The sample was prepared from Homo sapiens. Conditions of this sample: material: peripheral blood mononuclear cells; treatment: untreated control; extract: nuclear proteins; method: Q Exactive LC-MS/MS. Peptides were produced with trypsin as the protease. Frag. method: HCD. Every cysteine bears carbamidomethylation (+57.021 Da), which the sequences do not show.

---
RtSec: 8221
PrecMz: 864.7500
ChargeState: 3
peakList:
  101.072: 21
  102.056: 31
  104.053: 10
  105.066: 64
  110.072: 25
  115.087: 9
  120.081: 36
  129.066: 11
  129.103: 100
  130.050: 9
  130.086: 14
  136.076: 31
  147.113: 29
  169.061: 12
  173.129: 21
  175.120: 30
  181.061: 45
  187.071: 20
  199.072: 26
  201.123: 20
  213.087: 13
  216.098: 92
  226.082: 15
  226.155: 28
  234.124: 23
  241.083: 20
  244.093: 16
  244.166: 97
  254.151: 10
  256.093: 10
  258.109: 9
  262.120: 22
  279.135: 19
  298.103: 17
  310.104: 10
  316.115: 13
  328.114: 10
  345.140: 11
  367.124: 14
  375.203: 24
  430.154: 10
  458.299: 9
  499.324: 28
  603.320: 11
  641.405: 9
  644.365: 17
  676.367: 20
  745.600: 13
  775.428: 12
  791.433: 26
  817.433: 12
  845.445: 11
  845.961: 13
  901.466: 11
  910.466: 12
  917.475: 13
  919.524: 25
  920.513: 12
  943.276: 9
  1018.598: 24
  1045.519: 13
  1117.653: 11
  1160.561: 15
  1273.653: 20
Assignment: SQEGENEEGSEGELVVKFGETLPK
Posterior probability: 90%
PTMs: none; Calculated mass: 2591.2239 Da; Intensity explained: 48%; Protein match: Phosphatidylinositol 3,4,5-trisphosphate 5-phosphatase 1 (INPP5D, Q92835); Neutral mass: 2591.228 Da; Residues whose order the peaks leave open: S1-Q2, G4-E8, G9-L14, G19-E20, T21-L22
Fragment assignments: y(1) 147.113 | y(2) 244.166 | y(4) 458.299 | y(6) 644.365 | y(7) 791.433 | y(8) 919.524 | y(9) 1018.598 | y(10) 1117.653 | y(16) 2+ 845.445 | b(2) 216.098 | b(3) 345.140 | y(1)-H2O 129.103 | y(1)-NH3 130.086 | y(2)-H2O 226.155 | y(17)-NH3 2+ 901.466 | b(2)-NH3 199.072 | b(3)-NH3 328.114 | EGE-H2O internal 298.103 | EGE internal 316.115 | EGEN internal 430.154 | immonium Q 101.072 | immonium E 102.056 | immonium F 120.081